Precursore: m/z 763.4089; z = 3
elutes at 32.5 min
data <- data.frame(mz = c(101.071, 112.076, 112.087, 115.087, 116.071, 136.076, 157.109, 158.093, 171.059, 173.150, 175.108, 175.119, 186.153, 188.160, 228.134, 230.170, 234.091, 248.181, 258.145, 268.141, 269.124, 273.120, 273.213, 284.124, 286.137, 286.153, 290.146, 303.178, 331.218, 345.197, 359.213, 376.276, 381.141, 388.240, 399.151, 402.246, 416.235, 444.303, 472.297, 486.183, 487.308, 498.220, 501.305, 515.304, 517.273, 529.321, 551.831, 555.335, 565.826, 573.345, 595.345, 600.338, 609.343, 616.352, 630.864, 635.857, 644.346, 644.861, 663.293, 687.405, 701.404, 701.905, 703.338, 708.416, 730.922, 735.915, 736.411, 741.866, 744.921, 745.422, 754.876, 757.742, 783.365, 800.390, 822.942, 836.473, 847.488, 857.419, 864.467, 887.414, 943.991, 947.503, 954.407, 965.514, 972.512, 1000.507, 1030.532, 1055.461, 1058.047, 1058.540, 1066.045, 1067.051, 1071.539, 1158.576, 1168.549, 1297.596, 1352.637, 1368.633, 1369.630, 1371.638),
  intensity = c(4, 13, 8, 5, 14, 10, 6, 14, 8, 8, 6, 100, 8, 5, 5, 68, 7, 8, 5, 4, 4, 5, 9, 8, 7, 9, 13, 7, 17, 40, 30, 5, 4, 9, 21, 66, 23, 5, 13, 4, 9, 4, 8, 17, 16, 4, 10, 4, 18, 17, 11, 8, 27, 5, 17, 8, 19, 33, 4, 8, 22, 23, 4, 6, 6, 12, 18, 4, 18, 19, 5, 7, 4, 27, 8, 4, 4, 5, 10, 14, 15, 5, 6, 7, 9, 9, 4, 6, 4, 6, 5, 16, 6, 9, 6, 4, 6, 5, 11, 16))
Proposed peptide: (tmt)-DAVEK(tmt)ESALSPGEDVQR
Match probability: 99%
PTMs: a TMT 6/10/11-plex tag on the N-terminus and a TMT 6/10/11-plex tag on K5 | Precursor error: -0.6 ppm | Cleavages seen: 15 of 16 | Protein: Procollagen C-endopeptidase enhancer 1 (Pcolce, Q61398) | Position in protein: 275-291 | Order not fixed by the main ion series: G12-E13
Fragment assignments:
y1	175.119
y2	303.178
y3	402.246
y4	517.273
y6	703.338
y7	800.390
y8	887.414
y9	1000.507
y10	1071.539
y11	1158.576
y13 2+	822.942
y16 2+	972.512
b1	345.197
b2	416.235
b3	515.304
b4	644.346
b5 2+	501.305
b6 2+	565.826
b7 2+	609.343
b8 2+	644.861
b9 2+	701.404
b10 2+	744.921
b14 2+	943.991
y1-H2O	157.109
y1-NH3	158.093
y2-NH3	286.153
y7-NH3	783.365
b7-H2O 2+	600.338
b8-H2O 2+	635.857
b10-H2O 2+	735.915
b10-NH3 2+	736.411
a2	388.240
a3	487.308
a4	616.352
VQ internal	228.134
PGE internal	284.124
PGED internal	399.151
PGEDV internal	498.220
immonium Q	101.071
immonium R-NH3	112.087
whole tag	230.170
b9 2+ iso1	701.905
b10 2+ iso1	745.422

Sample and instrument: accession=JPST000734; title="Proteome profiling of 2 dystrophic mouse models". organism=Mus musculus. Experimental condition: strain: C57BL/6 background; material: tibialis anterior muscle; health: mixed: healthy and Duchenne muscular dystrophy models; multiplexed genotypes: wild type, mdx, mdx52 (3 mice each); fraction: IEF fraction 24. The digestion used trypsin. Spectra were recorded on Q Exactive using HCD fragmentation.